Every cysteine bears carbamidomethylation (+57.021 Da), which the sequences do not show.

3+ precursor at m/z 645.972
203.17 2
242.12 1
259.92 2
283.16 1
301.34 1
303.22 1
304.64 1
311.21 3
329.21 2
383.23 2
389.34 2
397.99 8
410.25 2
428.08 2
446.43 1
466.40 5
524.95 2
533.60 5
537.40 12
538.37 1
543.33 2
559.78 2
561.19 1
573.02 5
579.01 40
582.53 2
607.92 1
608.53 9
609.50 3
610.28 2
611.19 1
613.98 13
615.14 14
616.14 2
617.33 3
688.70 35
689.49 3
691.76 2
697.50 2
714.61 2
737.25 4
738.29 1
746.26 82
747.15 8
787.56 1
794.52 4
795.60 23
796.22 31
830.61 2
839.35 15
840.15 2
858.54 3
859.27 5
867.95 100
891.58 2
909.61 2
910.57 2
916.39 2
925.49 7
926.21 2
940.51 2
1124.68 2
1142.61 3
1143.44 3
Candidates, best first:
  SDGSVDFYRDWAAYKR: 0.99
Mods: none
Molecular formula: C87H122N24O27
Theoretical neutral mass: 1934.8911 Da
Share of listed intensity explained: 53%
Bond coverage: 12 of 15
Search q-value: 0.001
Precursor neutral mass: 1934.894 Da
Stretches of unproven order: R9-D10, Y14-R16
Interpreted peaks: b2 203.17; y6++ 397.99; y3 466.40; y8++ 533.60; y4 537.40; y4 isotope 538.37; y14+++ 579.01; y5 608.53; y5 isotope 609.50; y9++ 615.14; y15+++ 617.33; y10++ 688.70; y11++ 746.26; y6 794.52; y12++ 795.60; y13++ 839.35; y14-H2O++ 858.54; b10 1142.61

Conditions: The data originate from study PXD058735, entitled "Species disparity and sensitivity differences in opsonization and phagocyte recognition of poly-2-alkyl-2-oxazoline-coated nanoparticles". The digesting enzyme was trypsin. The spectra come from LTQ Orbitrap, and fragmentation was by CID. Low-resolution MS/MS; allow 0.5 m/z on fragment masses.